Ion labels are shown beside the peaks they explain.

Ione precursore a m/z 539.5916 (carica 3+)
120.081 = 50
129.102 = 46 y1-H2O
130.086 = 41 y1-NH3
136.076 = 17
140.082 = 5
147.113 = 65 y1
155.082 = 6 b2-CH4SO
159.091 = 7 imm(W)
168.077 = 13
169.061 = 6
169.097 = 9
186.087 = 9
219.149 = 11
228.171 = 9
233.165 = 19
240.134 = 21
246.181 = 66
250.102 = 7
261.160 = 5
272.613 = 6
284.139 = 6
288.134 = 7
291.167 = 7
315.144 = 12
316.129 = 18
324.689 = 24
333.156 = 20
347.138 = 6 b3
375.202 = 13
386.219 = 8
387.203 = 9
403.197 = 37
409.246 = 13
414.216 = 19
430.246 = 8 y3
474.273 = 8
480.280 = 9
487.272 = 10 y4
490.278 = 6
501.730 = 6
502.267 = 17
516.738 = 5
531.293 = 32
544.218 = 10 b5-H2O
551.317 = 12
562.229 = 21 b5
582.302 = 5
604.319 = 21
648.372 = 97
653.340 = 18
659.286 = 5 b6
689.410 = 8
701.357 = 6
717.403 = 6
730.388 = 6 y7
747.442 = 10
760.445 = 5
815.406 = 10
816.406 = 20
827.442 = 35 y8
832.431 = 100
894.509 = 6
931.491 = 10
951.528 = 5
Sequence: M[Oxidation]AQTNPMPGSVGPWK
Confidence: high, 99%
PTMs: oxidation on M1
Theoretical neutral mass: 1615.7487 Da
Error: +2.6 ppm
Cleavages seen: 8 of 14
Protein's organism: Bos taurus
Measured neutral mass: 1615.753 Da
Order not fixed by the main ion series: M1-Q3, T4-N5, G9-V11, P13-W14
Looks chimeric with: QGFVPAAYVK, charge 2, m/z 540.30; its peaks: b2 (186.087), y2 (246.181), b3 (333.156), y3 (409.246), y4 (480.280), y5 (551.317), y6 (648.372), y7 (747.442), y8 (894.509), y9 (951.528)

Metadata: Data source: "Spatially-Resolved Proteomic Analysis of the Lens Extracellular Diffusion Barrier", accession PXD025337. The origin of the sample is Bos taurus. Experimental condition: material: lens cortex (laser capture microdissected). The protease used was trypsin. Fragmentation by HCD; spectra measured on Q Exactive Plus.